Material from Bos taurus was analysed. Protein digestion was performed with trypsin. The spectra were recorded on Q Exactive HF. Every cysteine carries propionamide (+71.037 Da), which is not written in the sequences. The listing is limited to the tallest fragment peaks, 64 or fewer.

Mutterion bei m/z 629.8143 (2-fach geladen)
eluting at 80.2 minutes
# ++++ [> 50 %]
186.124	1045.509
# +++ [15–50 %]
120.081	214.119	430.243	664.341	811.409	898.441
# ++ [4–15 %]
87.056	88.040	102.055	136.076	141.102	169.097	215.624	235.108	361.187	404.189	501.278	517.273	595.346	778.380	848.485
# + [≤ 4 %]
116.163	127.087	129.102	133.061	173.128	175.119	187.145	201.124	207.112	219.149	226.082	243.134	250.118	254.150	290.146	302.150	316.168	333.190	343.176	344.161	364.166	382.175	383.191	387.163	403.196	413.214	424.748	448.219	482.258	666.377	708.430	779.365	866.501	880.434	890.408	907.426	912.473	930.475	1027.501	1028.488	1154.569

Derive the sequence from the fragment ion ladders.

Precursor m/z = 629.8143, charge = 2+, neutral mass = 1257.614 Da.

y series, reading in from the C-terminus, initial value water plus a proton (19.018):
y2 290.146: +271.128 = a mass that would fit D + R
y3 404.189: +114.043 = N
y4 517.273: +113.084 = L/I
y5 664.341: +147.068 = F
y6 811.409: +147.068 = F
y7 898.441: +87.032 = S
y8 1045.509: +147.068 = F
Last y ion to whole peptide (MH+): 213.11 = a mass that would fit G + R, or N + V

b series, N-terminal end first, starting from the mass of a proton (1.007):
b2 214.119: +213.112 = a mass that would fit G + R, or N + V
b3 361.187: +147.068 = F
b4 448.219: +87.032 = S

So far the sequence reads <gap 213.112>FSFFLN<gap 271.128>, with masses in place of the unread parts. Each L may be isoleucine.

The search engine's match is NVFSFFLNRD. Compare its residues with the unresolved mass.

Gap 213.112 -> NV (213.111)
Gap 271.128 -> RD (271.128)
The whole peptide comes to 1257.614 Da, against 1257.614 measured.

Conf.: 99%
Fragment matches:
  290.15 y2
  404.19 y3
  517.27 y4
  664.34 y5
  811.41 y6
  898.44 y7
  1045.51 y8
  214.12 b2
  361.19 b3
  448.22 b4
  387.16 y3-NH3
  880.43 y7-H2O
  1027.50 y8-H2O
  1028.49 y8-NH3
  343.18 b3-H2O
  344.16 b3-NH3
  87.06 a1
  186.12 a2
  333.19 a3
  207.11 int. FS-CO
  235.11 int. FS
  364.17 int. FSF-H2O
  382.18 int. FSF
  88.04 D immonium
  120.08 F immonium